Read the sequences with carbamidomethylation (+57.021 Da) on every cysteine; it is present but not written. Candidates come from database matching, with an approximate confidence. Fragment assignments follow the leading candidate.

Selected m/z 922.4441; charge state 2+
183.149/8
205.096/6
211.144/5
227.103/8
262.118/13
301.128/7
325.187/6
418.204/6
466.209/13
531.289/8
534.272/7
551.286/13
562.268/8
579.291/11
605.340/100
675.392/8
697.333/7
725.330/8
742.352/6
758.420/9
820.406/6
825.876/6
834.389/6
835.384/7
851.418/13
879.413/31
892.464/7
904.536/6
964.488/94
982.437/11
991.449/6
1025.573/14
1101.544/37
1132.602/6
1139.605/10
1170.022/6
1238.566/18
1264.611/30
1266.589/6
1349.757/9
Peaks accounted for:
y5	605.340
y8 +PFD	964.488
y9 +H	1101.544
y10 +Y	1264.611
b2 +GF	205.096
b4 +FN	466.209
b5 +I	579.291
b6 +Y	742.352
b7 +H	879.413
b9²⁺ +PF	562.268
b10 +D	1238.566
b6-NH3	725.330
a7	851.418
int FN	262.118
int YH	301.128
First choice: GFFNIYHPFDPVAYR via the M+1 peak
ID confidence: 0.90
Next best: -
Modified residues: none
Elemental formula: C91H119N21O21
Explained intensity: 68%
Source protein: Triacylglycerol hydrolase DDHD2 (DDHD2, O94830)
Residues: 532-546
Protein's organism: Homo sapiens
Neutral mass: 1842.874 Da (M+1 peak)
Stretches of unproven order: G1-F2, F3-N4, P8-F9, P11-R15

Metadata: The sample was obtained from Homo sapiens. Sample details: run type: fraction series; material: cell lysate tryptic digest; method: 2D SCX-RP UHPLC-MS/MS, long gradients; fraction: SCX 100 mM salt step. Protease for the digest: trypsin. These are HCD spectra.